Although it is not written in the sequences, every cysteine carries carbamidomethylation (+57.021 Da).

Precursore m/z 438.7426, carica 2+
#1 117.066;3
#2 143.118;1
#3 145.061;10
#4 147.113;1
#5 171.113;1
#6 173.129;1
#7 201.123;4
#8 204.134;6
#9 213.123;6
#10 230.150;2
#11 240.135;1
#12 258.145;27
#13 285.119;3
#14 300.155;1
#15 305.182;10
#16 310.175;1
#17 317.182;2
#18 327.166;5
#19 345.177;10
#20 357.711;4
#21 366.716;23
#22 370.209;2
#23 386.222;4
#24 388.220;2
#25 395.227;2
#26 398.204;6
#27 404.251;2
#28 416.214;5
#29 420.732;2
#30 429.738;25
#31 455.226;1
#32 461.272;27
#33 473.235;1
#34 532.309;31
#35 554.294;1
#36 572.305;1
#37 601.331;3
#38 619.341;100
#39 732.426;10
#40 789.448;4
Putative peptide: SGLSAGVTGK, probability 99%
Formula: C36H65N11O14
Mass error: -0.7 ppm
Matched intensity: 96%
Bond coverage: 9 of 9
Neutral mass: 875.471 Da
Order not fixed by the main ion series: none
Peak assignments:
m/z 117.066: a2+
m/z 143.118: int. GL-CO
m/z 145.061: b2+
m/z 147.113: y1+
m/z 171.113: int. GL
m/z 173.129: int. LS-CO
m/z 201.123: int. LS
m/z 204.134: y2+
m/z 230.150: a3+
m/z 240.135: b3-H2O+
m/z 258.145: b3+
m/z 305.182: y3+
m/z 310.175: y7++
m/z 317.182: a4+
m/z 327.166: b4-H2O+
m/z 345.177: b4+
m/z 357.711: y8-H2O++
m/z 366.716: y8++
m/z 386.222: y9-H2O++
m/z 388.220: a5+
m/z 395.227: y9++
m/z 398.204: b5-H2O+
m/z 404.251: y4+
m/z 416.214: b5+
m/z 429.738: precursor-H2O++
m/z 455.226: b6-H2O+
m/z 461.272: y5+
m/z 473.235: b6+
m/z 532.309: y6+
m/z 554.294: b7-H2O+
m/z 572.305: b7+
m/z 601.331: y7-H2O+
m/z 619.341: y7+
m/z 732.426: y8+
m/z 789.448: y9+

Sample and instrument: How were the ions fragmented? By HCD. The peptides are synthetic standards.